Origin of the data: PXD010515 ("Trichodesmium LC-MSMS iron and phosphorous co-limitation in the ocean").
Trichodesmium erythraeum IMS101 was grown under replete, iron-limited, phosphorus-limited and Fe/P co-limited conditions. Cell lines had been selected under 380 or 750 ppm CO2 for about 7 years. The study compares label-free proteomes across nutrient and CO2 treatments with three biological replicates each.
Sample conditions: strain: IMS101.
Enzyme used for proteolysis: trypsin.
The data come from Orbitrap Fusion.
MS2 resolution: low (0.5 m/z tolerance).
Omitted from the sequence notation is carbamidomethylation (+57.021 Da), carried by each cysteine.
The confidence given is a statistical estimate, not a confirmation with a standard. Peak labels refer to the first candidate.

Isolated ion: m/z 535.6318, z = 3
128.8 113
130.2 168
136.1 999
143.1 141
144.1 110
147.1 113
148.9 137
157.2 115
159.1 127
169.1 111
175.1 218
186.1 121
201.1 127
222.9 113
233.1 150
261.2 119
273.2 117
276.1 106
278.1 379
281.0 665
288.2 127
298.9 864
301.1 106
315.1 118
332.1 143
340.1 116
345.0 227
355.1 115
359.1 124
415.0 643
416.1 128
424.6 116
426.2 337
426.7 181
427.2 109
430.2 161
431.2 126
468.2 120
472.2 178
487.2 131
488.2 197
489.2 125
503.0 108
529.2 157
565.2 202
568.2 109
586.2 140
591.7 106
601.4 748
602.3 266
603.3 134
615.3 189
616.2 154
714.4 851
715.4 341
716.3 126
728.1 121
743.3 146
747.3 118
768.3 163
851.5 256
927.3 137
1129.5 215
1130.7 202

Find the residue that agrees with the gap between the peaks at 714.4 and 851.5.
Observed 137.1, residue mass 137.1, matched to histidine (H).

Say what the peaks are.
ion	m/z
y1	175.1
y2	276.1
y4	488.2
y5	601.4
y6	714.4
y7	851.5
y7 2+	426.2
y9 2+	565.2
b2	278.1
b8 2+	503.0
immonium Y	136.1
y5 iso1	602.3
y6 iso1	715.4

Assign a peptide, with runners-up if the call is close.
YNVVDYHLLIVTR
Conf.: very high

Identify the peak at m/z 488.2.
m/z 488.2 corresponds to y4, i.e. the last 4 residues (IVTR), charge 1+.

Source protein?
Ap4A phosphorylase II (Tery_0108, Q11A67), residues 102 to 114.

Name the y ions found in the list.
y1, y2, y4, y5, y6, y7 and y9.

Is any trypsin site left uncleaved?
No.